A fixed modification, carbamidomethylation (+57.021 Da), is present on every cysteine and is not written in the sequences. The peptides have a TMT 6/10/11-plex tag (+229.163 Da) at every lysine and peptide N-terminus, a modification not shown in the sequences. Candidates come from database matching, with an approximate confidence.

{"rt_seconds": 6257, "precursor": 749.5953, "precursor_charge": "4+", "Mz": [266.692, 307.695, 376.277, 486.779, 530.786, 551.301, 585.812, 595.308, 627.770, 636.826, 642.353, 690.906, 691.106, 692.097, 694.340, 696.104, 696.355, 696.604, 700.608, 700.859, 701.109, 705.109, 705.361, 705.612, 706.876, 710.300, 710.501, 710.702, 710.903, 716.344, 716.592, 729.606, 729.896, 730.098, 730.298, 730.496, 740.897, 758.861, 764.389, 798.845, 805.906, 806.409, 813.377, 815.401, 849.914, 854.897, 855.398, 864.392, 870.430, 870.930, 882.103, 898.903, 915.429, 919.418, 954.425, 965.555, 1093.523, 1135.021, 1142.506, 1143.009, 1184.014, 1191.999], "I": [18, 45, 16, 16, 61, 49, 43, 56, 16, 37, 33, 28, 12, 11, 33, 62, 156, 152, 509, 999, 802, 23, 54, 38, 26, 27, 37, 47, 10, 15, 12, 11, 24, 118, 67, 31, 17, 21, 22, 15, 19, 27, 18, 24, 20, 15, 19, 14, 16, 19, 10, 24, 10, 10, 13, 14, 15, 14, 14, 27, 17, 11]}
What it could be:
* RLDMLNES[+79.9663]LEDT[+79.9663]ESYYDRK - 99%
PTMs: phosphorylation on S8 and phosphorylation on T12 | Formula: C116[13C]8H199N29[15N]2O48P2S | Precursor mass error: +1.1 ppm | Explained intensity: 16% | Cleavages seen: 9 of 18 | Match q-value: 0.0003 | Taxon: Plasmodium falciparum | Precursor neutral mass: 2994.352 Da | Order not shown by the fragments: R1-D3, M4-N6, L9-D11, S14-D17
Ions assigned:
376.277  y1
266.692  y2^2
530.786  y6^2
595.308  y7^2
864.392  y11^2
307.695  b3^2
486.779  b6^2
551.301  b7^2
813.377  b11^2
636.826  y8-H3PO4^2
694.340  y9-H3PO4^2
758.861  y10-H3PO4^2
798.845  y10-H2O^2
815.401  y11-H3PO4^2
898.903  y12-H3PO4^2
1142.506  y16-H3PO4^2
585.812  b8-H3PO4^2
642.353  b9-H3PO4^2
706.876  b10-H3PO4^2
764.389  b11-H3PO4^2
854.897  b12-H3PO4^2
919.418  b13-H3PO4^2
855.398  b12-H3PO4^2 isotope
1143.009  y16-H3PO4^2 isotope

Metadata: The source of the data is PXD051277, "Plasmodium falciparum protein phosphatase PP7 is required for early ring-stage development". The sample analysed here came from Plasmodium falciparum 3D7. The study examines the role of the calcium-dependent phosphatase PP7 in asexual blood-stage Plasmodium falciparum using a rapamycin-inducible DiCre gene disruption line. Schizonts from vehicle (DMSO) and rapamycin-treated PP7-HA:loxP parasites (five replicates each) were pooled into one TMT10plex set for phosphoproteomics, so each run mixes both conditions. Conditions of this sample: strain: 3D7 DiCre PP7-HA:loxP; material: schizonts (saponin-lysed parasite pellet); medium: RPMI 1640 with Albumax II in human erythrocytes; extract: SMOAC phosphopeptide enrichment, basic reversed-phase fractionation; tmt channels: vehicle (DMSO) vs rapamycin-induced PP7 disruption, 5 each; fraction: fraction 4. For digestion, trypsin was used. Spectra were acquired by CID fragmentation; the instrument was Orbitrap Eclipse.